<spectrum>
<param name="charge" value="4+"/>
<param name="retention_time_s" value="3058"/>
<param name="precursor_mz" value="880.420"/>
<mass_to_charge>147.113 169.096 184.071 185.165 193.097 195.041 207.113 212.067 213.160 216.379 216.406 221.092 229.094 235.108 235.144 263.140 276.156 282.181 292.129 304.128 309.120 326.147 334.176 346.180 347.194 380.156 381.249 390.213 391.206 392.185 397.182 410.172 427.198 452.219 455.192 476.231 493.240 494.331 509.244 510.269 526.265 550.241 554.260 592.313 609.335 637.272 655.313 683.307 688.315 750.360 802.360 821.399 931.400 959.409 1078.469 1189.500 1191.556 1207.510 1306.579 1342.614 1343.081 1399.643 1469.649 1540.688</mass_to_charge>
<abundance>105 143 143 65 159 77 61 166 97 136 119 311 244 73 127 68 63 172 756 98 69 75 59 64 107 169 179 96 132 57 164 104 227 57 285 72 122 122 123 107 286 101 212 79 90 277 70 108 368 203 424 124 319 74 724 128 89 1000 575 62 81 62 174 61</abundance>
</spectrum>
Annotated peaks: 550.241 (y4) | 637.272 (y5 +S) | 750.360 (y6 +L) | 821.399 (y7 +A) | 1191.556 (y11) | 1306.579 (y12 +D) | 229.094 (b2 +NN) | 326.147 (b3 +P) | 397.182 (b4 +A) | 510.269 (b5 +I) | 609.335 (b6 +V) | 212.067 (b2-NH3) | 309.120 (b3-NH3) | 380.156 (b4-NH3) | 493.240 (b5-NH3) | 592.313 (b6-NH3) | 282.181 (int(PAI)) | 381.249 (int(PAIV)) | 494.331 (int(PAIVI))
Possible identities:
1. NNPAIVIIGNNGQIHYDHQNDGANQALSSC(+57.02)QR	90%
PTMs: carbamidomethylation on C30 | Elemental formula: C145H228N50O51S | Theoretical neutral mass: 3517.6505 Da | Share of listed intensity explained: 28% | Source protein: Lectin, mannose binding 1 (LMAN1, F1ME46) | Location: 219-250 | Measured neutral mass: 3517.651 Da | Order not fixed by the main ion series: I7-N20, G22-Q25, S29-R32

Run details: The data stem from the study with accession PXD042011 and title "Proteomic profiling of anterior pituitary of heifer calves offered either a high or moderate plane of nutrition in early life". The specimen is from Bos taurus. Cleaved with trypsin. These are HCD spectra acquired on Q Exactive HF.